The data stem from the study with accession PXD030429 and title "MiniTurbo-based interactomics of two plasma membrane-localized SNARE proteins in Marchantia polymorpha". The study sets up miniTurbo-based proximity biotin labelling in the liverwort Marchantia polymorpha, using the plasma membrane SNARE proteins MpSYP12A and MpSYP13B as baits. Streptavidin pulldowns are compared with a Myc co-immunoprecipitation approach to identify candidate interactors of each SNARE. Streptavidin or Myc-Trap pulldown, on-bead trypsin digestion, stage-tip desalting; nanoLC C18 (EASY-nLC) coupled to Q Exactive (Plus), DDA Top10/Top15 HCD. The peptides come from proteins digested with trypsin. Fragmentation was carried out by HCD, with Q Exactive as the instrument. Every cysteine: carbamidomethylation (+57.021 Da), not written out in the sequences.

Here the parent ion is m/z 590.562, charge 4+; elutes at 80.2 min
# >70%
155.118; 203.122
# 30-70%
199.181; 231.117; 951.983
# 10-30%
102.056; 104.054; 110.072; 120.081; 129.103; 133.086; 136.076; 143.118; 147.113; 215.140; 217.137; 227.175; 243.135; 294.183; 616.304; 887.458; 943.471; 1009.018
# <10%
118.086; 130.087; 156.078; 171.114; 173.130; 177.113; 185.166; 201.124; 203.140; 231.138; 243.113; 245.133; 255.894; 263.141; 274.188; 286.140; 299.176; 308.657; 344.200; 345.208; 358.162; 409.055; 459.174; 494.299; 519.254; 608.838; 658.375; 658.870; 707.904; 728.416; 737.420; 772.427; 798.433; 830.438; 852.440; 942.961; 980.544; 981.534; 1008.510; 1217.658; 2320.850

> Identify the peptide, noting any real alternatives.
VMIIEDDEVVHVKDGSVSIFK
Confidence: 0.99

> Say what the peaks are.
147.113,y1
294.183,y2
494.299,y4
737.420,y7
852.440,y8
980.544,y9
608.838,y11++
658.375,y12++
707.904,y13++
772.427,y14++
887.458,y16++
951.983,y17++
1008.510,y18++
231.117,b2
344.200,b3
129.103,y1-H2O
130.087,y1-NH3
942.961,y17-H2O++
943.471,y17-NH3++
203.122,a2
173.130,internal SI-CO
199.181,internal II-CO
201.124,internal SI
215.140,internal IE-CO
217.137,internal MI-CO
227.175,internal II
243.135,internal IE
245.133,internal MI
358.162,internal IED
459.174,internal DDEV
102.056,immonium E
104.054,immonium M
110.072,immonium H
120.081,immonium F
1009.018,y18++ 13C

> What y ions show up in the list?
y1, y2, y4, y7, y8, y9, y11, y12, y13, y14, y16, y17 and y18.